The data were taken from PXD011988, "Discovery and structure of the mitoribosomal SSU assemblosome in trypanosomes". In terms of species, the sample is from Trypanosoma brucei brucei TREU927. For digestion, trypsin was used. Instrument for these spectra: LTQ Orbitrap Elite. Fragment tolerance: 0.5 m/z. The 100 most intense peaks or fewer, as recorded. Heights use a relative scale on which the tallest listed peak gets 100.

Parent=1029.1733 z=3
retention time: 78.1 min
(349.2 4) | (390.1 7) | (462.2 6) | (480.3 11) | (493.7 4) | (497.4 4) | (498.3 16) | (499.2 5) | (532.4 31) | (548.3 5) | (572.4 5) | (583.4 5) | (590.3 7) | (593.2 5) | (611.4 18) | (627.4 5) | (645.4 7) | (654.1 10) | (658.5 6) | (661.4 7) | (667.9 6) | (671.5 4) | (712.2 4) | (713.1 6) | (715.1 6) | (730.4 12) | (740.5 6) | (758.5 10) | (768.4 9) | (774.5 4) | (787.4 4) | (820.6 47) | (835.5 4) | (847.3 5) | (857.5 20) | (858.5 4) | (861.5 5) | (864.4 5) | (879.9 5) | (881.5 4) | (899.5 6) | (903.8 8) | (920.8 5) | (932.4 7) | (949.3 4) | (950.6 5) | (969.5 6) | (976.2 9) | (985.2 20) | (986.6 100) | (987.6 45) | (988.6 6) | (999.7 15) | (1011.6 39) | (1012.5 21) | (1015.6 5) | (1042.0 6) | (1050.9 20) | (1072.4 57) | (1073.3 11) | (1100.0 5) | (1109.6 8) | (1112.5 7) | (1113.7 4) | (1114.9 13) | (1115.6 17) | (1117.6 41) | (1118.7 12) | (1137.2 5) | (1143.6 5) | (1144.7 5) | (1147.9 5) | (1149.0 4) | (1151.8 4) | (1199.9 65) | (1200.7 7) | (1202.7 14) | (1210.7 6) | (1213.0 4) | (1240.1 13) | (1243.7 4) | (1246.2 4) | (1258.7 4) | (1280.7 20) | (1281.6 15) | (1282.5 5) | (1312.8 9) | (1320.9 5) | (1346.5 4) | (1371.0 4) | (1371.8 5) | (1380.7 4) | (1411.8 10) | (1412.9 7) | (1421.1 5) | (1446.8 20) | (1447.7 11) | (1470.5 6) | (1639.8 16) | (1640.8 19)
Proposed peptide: KC(+57.02)VC(+57.02)PVLPYESLPMMYMPDTLNSLVK
Match probability: 98%
Cleavages seen: 8 of 25; Protein: L-threonine 3-dehydrogenase, mitochondrial (Tb06.5F5.290, Q583Q5); Residues: 212-237; Protein's organism: Trypanosoma brucei; Measured neutral mass: 3084.498 Da; Residues the ladder does not order: K1-C4, V6-L7, P8-L12, P13-M14, Y16-M17, P18-D19, T20-K26
Annotation: {"986.6": "y9", "820.6": "y14(2+)", "987.6": "y9 M+1", "1117.6": "y10 or b9", "1050.9": "b17(2+)", "1280.7": "y11", "857.5": "b7", "985.2": "y17(2+) or b16(2+)", "1446.8": "b12", "1640.8": "y14 M+1", "1639.8": "y14", "1281.6": "y11 M+1", "1114.9": "y19(2+)", "1447.7": "b12 M+1", "1411.8": "y12", "976.2": "b16-18(2+) or y17-18(2+)", "645.4": "b5", "1412.9": "y12 M+1", "969.5": "y9-17", "548.3": "b4", "858.5": "b7 M+1", "774.5": "y7"}